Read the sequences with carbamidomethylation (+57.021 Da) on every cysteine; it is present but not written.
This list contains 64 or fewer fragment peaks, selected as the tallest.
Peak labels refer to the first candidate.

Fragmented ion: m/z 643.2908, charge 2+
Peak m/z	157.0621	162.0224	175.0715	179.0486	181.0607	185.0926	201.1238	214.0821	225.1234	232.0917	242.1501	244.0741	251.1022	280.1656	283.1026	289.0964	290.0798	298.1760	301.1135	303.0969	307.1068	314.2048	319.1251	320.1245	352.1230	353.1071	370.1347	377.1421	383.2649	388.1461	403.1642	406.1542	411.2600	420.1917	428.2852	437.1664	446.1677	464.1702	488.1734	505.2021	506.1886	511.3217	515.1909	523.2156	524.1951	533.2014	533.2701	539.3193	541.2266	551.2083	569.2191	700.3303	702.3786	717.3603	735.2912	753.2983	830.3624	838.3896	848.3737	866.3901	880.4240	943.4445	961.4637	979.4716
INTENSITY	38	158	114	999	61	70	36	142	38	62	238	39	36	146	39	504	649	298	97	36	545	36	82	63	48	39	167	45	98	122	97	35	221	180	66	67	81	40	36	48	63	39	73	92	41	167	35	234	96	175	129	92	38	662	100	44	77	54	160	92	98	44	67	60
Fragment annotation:
y1 +C 179.0486
y2 +Q 307.1068
y3 +L 420.1917
y4 +L 533.2701
y6 +PS 717.3603
y7 +Y 880.4240
b2 +SS 175.0715
b3 +G 232.0917
b4 +S 319.1251
b5 +S 406.1542
b6 +Y 569.2191
b8 +PS 753.2983
b9 +L 866.3901
b10 +L 979.4716
y2-H2O 289.0964
y2-NH3 290.0798
y3-NH3 403.1642
y6-NH3 700.3303
b2-H2O 157.0621
b3-H2O 214.0821
b4-H2O 301.1135
b5-H2O 388.1461
b6-H2O 551.2083
b8-H2O 735.2912
b9-H2O 848.3737
b10-H2O 961.4637
a6 541.2266
a9 838.3896
int(PS) 185.0926
int(SL) 201.1238
int(LQ) 242.1501
int(SY) 251.1022
int(PSL-H2O) 280.1656
int(PSL) 298.1760
int(SLL) 314.2048
int(PSLL) 411.2600
int(PSLLQ) 539.3193
Top hit: SSGSSYPSLLQC, 0.99
Modifications: only the fixed ones
Formula: C53H84N14O21S
Error: +1.1 ppm
Bond coverage: 9 of 11
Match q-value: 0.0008
Neutral mass: 1284.567 Da
Termini: one end was not made by the enzyme

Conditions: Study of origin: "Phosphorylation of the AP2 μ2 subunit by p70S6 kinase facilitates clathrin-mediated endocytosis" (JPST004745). Sample from Rattus rattus. Ap2m1 (μ2) protein analysed for phosphosites on an LTQ Orbitrap Elite. Enzyme used for proteolysis: trypsin. MS/MS on LTQ Orbitrap Elite, fragmentation by HCD.